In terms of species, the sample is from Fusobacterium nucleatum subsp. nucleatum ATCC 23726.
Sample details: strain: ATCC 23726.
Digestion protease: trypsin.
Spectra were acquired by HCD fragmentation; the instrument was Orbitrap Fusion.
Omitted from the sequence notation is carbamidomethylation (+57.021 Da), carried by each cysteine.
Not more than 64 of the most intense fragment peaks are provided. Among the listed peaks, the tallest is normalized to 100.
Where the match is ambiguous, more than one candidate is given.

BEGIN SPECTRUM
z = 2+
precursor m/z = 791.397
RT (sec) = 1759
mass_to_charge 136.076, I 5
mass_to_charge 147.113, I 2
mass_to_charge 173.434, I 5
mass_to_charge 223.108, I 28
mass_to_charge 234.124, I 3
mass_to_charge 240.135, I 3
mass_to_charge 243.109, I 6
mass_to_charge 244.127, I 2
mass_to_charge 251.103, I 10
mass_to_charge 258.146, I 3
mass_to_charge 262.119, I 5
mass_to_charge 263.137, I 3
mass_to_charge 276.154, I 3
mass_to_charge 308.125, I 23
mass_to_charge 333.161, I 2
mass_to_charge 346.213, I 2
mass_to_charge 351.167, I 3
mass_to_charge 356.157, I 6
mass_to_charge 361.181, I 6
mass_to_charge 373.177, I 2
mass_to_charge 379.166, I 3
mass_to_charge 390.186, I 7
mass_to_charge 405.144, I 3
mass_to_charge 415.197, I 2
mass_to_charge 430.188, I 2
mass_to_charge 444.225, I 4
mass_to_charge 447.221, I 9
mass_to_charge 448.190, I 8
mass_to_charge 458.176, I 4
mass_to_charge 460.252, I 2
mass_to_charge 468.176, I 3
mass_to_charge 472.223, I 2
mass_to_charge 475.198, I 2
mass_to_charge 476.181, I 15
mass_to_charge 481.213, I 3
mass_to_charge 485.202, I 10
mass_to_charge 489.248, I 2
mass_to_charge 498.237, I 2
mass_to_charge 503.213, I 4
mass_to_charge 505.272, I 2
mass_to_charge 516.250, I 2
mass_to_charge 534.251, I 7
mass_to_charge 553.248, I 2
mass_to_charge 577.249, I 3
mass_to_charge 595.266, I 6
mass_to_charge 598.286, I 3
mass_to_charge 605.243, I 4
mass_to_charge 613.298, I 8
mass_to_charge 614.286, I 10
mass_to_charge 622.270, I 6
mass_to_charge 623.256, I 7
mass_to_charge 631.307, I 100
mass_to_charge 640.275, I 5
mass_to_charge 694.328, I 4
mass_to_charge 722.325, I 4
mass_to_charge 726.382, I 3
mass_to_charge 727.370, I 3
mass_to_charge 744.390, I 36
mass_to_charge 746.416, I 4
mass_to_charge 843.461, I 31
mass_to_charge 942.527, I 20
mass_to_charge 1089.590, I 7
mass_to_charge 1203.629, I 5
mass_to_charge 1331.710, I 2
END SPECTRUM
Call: SYGANFVVLPSGNEK
Assignment confidence: high
Other contenders: none found
Modified residues: none
Elemental formula: C71H108N18O23
Monoisotopic mass: 1580.7835 Da
Share of listed intensity explained: 81%
Source protein: Efflux ABC transporter, permease protein (HMPREF0397_0848, D5RCB3)
Taxon: Fusobacterium nucleatum
Precursor neutral mass: 1580.779 Da
Fragment annotation:
- Imm-Y, 136.076
- y1, 147.113
- a2, 223.108
- internal NF-CO, 234.124
- internal GAN, 243.109
- b2, 251.103
- y2-H2O, 258.146
- internal NF, 262.119
- y2, 276.154
- b3, 308.125
- internal FVV, 346.213
- a4, 351.167
- internal PSGN, 356.157
- y3-NH3, 373.177
- b4, 379.166
- y4-NH3, 430.188
- y4, 447.221
- b5-H2O, 475.198
- b5-NH3, 476.181
- internal PSGNE, 485.202
- y5-H2O, 516.250
- y5, 534.251
- y6-H2O, 613.298
- y6-NH3, 614.286
- b6-H2O, 622.270
- b6-NH3, 623.256
- y6, 631.307
- b6, 640.275
- b7-NH3, 722.325
- y7-H2O, 726.382
- y7-NH3, 727.370
- y7, 744.390
- y8, 843.461
- y9, 942.527
- y10, 1089.590
- y11, 1203.629
- y13, 1331.710